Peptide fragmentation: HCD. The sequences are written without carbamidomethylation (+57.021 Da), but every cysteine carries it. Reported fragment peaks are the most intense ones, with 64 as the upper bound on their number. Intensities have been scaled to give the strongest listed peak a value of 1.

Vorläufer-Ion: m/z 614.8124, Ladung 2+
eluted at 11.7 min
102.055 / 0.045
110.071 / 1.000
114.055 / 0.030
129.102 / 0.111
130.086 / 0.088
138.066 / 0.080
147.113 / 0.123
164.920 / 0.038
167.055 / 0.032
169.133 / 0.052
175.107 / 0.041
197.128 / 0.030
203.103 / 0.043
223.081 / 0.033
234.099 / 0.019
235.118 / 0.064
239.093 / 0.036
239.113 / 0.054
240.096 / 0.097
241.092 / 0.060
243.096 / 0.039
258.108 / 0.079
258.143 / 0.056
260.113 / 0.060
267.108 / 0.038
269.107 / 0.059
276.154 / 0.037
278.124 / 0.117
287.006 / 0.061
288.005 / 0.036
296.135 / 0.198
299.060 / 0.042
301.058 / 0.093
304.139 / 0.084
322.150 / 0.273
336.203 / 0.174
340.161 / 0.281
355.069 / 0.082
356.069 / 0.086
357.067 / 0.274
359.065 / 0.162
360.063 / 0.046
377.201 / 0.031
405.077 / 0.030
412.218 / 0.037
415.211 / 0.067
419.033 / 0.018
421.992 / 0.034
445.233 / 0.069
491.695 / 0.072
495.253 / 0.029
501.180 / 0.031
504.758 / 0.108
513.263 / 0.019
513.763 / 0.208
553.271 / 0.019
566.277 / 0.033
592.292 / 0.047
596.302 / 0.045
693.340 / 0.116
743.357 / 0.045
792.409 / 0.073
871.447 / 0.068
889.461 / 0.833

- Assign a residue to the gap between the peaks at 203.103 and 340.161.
  A gap of 137.058 fits histidine (H), residue mass 137.059.

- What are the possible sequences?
  TTHPVTNTTEK
Match confidence: confident
Could also be: none found

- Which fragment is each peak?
  147.113 → y_1
276.154 → y_2
377.201 → y_3
592.292 → y_5
693.340 → y_6
792.409 → y_7
889.461 → y_8
445.233 → y_8++
513.763 → y_9++
203.103 → b_2
340.161 → b_3
129.102 → y_1-H2O
130.086 → y_1-NH3
258.143 → y_2-H2O
871.447 → y_8-H2O
504.758 → y_9-H2O++
322.150 → b_3-H2O
175.107 → a_2
169.133 → internal PV-CO
197.128 → internal PV
235.118 → internal HP
239.113 → internal TH
412.218 → internal PVTN
513.263 → internal PVTNT
102.055 → imm(E)
110.071 → imm(H)

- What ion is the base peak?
  Identity of m/z 110.071: imm(H) - the immonium ion of histidine.

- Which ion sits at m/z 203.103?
  m/z 203.103 is assigned as b_2, that is, the first 2 residues (TT), charge 1+.

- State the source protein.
  Golgi phosphoprotein 3-like (GOLPH3L, Q9H4A5), residues 186 to 196.